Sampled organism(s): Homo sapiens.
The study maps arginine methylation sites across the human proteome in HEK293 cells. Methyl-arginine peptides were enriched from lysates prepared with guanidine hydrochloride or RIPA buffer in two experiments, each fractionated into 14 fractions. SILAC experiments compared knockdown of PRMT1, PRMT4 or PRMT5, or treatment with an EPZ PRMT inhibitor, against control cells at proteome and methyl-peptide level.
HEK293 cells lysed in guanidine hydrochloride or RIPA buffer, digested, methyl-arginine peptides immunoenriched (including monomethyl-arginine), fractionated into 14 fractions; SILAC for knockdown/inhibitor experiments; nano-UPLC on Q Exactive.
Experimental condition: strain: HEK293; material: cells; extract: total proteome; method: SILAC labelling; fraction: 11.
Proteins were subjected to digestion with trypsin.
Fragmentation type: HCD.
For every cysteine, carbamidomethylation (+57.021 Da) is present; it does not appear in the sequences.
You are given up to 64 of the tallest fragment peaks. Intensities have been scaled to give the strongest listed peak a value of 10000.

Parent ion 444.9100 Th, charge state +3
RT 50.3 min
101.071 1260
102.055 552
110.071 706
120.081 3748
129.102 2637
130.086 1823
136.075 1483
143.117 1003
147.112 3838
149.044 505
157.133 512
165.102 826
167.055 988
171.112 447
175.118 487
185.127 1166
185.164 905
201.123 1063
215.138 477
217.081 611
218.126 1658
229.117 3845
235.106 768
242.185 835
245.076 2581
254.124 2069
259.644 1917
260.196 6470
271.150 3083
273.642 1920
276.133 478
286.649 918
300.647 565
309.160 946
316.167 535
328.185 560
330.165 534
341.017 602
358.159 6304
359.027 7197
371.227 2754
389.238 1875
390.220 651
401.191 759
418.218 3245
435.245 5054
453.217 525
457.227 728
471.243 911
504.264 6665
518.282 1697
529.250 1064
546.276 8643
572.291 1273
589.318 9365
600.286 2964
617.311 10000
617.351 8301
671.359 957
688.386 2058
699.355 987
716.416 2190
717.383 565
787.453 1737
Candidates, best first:
#1 NRFQAVLDELK (0.99)
Calculated mass: 1331.7197 Da
Intensity explained: 77%
Observed mass: 1331.708 Da
Order not fixed by the main ion series: N1-R2
Annotated peaks:
101.071 1260 (Q immonium)
102.055 552 (E immonium)
110.071 706 (?)
120.081 3748 (F immonium)
129.102 2637 (y1-H2O)
130.086 1823 (y1-NH3)
136.075 1483 (?)
143.117 1003 (int AV-CO)
147.112 3838 (y1)
149.044 505 (?)
157.133 512 (?)
165.102 826 (?)
167.055 988 (?)
171.112 447 (int AV)
175.118 487 (?)
185.127 1166 (?)
185.164 905 (?)
201.123 1063 (int LD-CO)
215.138 477 (?)
217.081 611 (int DE-CO)
218.126 1658 (?)
229.117 3845 (int LD)
235.106 768 (?)
242.185 835 (y2-H2O)
245.076 2581 (int DE)
254.124 2069 (b2-NH3)
259.644 1917 (?)
260.196 6470 (y2)
271.150 3083 (b2)
273.642 1920 (b4²⁺)
276.133 478 (int FQ)
286.649 918 (?)
300.647 565 (b5-NH3²⁺)
309.160 946 (b5²⁺)
316.167 535 (?)
328.185 560 (int VLD)
330.165 534 (?)
341.017 602 (?)
358.159 6304 (int LDE)
359.027 7197 (?)
371.227 2754 (y3-H2O)
389.238 1875 (y3)
390.220 651 (a3)
401.191 759 (b3-NH3)
418.218 3245 (b3)
435.245 5054 (?)
453.217 525 (?)
457.227 728 (int VLDE)
471.243 911 (int LDEL)
504.264 6665 (y4)
518.282 1697 (a4)
529.250 1064 (b4-NH3)
546.276 8643 (b4)
572.291 1273 (?)
589.318 9365 (a5)
600.286 2964 (b5-NH3)
617.311 10000 (b5)
617.351 8301 (y5)
671.359 957 (?)
688.386 2058 (?)
699.355 987 (b6-NH3)
716.416 2190 (y6)
717.383 565 (?)
787.453 1737 (y7)